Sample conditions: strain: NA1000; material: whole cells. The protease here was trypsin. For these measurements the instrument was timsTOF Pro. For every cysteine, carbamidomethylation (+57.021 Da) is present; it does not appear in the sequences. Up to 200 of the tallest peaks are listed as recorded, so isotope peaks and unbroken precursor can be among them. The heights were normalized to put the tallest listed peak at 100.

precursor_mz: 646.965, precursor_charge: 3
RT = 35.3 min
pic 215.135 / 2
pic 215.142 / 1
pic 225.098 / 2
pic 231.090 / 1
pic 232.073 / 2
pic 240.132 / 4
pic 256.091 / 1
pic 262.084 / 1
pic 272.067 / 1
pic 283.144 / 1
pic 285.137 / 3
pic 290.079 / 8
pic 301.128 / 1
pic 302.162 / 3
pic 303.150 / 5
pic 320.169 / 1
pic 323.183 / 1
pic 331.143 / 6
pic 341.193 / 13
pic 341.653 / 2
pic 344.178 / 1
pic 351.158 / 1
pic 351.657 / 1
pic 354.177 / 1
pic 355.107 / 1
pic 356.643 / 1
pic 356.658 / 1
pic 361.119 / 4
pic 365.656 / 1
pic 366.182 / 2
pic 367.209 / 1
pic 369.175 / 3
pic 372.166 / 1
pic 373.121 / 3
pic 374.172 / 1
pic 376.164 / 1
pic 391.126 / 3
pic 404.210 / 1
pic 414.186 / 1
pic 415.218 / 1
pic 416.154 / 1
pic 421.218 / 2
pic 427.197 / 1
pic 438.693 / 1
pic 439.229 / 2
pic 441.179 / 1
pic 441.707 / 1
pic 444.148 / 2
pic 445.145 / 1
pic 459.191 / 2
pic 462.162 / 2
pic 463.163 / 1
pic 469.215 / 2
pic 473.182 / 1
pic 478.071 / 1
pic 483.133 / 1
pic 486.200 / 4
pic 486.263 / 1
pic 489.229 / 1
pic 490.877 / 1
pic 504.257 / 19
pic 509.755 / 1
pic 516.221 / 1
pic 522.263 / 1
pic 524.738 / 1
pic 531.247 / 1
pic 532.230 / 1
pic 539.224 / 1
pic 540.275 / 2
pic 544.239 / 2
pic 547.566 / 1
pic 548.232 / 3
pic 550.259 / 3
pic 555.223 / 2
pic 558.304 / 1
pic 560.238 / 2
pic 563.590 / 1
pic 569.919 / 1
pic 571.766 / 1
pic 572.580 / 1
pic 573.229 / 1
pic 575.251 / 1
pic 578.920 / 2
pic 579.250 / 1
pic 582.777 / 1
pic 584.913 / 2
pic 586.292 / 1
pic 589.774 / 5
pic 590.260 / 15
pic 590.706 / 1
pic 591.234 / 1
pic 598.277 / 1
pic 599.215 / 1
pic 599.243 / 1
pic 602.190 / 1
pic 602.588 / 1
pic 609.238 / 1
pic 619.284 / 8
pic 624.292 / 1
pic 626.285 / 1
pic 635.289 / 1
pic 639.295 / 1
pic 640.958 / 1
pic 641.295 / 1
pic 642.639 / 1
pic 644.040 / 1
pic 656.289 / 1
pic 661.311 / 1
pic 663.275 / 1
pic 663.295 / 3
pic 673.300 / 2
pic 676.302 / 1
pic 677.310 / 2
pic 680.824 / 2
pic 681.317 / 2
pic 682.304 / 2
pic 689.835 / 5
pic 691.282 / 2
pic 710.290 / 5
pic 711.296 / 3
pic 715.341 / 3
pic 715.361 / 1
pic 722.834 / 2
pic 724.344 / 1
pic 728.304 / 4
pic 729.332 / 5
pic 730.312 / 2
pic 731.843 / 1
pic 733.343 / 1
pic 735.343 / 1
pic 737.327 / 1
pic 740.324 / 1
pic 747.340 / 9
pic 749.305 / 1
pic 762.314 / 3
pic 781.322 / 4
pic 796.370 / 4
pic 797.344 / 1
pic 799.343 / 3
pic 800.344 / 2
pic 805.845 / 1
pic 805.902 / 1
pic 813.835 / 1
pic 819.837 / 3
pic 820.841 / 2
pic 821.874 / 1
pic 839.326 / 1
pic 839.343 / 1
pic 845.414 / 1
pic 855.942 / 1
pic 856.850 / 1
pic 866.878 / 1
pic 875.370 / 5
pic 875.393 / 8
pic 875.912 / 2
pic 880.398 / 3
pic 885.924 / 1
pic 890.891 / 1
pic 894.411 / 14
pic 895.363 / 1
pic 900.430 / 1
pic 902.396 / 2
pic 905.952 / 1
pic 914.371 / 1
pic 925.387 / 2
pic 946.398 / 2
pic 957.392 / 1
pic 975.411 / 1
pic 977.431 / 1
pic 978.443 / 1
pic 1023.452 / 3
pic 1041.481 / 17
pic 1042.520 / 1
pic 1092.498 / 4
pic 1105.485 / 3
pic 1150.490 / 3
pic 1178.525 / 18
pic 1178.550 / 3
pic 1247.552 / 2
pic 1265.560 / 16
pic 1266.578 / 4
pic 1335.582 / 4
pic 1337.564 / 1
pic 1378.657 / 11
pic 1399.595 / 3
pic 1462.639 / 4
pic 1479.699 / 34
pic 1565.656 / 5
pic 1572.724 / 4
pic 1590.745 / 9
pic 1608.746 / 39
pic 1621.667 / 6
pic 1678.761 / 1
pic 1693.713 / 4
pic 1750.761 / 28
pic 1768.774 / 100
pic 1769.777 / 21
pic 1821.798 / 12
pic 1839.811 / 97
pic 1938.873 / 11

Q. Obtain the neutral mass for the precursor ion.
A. By the relation M = (m/z − 1.00728) × 3, M is 1937.873 Da.

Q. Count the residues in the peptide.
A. Residue count: 16.

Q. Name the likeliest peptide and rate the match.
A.
#1 VACETLSHFFQDYHGK	0.99

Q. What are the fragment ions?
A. {"225.098": "internal SH", "232.073": "internal AC", "262.084": "internal CE-CO", "285.137": "internal HF", "290.079": "internal CE", "301.128": "internal YH", "303.150": "a3", "323.183": "y3-H2O", "331.143": "b3", "341.193": "y3", "361.119": "internal ACE", "372.166": "internal SHF", "374.172": "y6^2", "391.126": "internal CET", "416.154": "internal DYH", "439.229": "internal TLSH", "462.162": "internal ACET", "463.163": "internal ACET 13C", "504.257": "y4", "589.774": "y9^2", "590.260": "y14^3", "619.284": "y5", "624.292": "y10-H2O^2", "640.958": "prec-H2O^3", "641.295": "prec-H2O^3 13C", "680.824": "y11-H2O^2", "681.317": "y11-NH3^2", "689.835": "y11^2", "729.332": "y6-H2O", "730.312": "y6-NH3", "731.843": "y12-NH3^2", "747.340": "y6", "796.370": "y13-NH3^2", "880.398": "b8-H2O", "894.411": "y7", "1041.481": "y8", "1178.550": "y9", "1247.552": "y10-H2O", "1265.560": "y10", "1378.657": "y11", "1479.699": "y12", "1590.745": "y13-H2O", "1608.746": "y13", "1750.761": "y14-H2O", "1768.774": "y14", "1769.777": "y14 13C", "1821.798": "y15-H2O", "1839.811": "y15", "1938.873": "prec"}